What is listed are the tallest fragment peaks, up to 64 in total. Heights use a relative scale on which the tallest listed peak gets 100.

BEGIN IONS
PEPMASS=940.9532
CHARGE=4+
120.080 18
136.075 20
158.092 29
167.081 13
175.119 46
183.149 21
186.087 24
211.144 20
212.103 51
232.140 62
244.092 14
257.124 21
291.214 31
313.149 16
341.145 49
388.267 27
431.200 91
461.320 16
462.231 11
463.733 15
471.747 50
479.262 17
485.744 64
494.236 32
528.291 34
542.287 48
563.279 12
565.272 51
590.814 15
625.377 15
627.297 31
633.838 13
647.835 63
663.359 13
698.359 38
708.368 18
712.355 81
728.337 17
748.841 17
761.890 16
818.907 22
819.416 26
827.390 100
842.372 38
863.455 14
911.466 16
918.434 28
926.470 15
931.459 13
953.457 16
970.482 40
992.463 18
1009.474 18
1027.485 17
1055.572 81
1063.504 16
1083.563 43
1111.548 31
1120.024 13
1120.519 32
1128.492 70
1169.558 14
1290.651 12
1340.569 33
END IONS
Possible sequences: {"(itraq4)-GNDGRPTQLPNEVNAAFPLERPDWDYTTTEGR": "very high"}
Theoretical neutral mass: 3759.7999 Da; Cleavages seen: 18 of 31; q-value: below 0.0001; Observed mass: 3759.784 Da
Matched peaks: 120.080: Imm-F, 136.075: Imm-Y, 158.092: y1-NH3, 175.119: y1, 183.149: LP-CO internal, 186.087: NA internal, 211.144: LP internal, 212.103: PN internal, 232.140: y2, 244.092: NE internal, 257.124: NAA internal, 341.145: PNE internal, 431.200: b3, 462.231: y4, 485.744: b8^2+, 542.287: b9^2+, 563.279: y5, 590.814: b10^2+, 627.297: b5-NH3, 647.835: b11^2+, 708.368: PLERPD internal, 712.355: b12^2+, 748.841: y12^2+, 761.890: b13^2+, 818.907: b14^2+, 819.416: b14^2+ iso1, 827.390: y7, 918.434: y15^2+, 953.457: b8-NH3, 970.482: b8, 1027.485: y17^2+, 1055.572: a9, 1083.563: b9, 1120.024: y19^2+, 1120.519: y19^2+ iso1, 1128.492: y9, 1169.558: y20^2+, 1340.569: y11

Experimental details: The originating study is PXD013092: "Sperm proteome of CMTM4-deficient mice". The material is from Mus musculus. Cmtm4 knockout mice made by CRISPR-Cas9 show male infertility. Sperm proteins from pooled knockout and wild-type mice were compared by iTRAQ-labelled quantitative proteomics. Experimental condition: material: sperm; itraq mix: Cmtm4 knockout and wild type. Proteins were proteolysed with trypsin. Run on Q Exactive.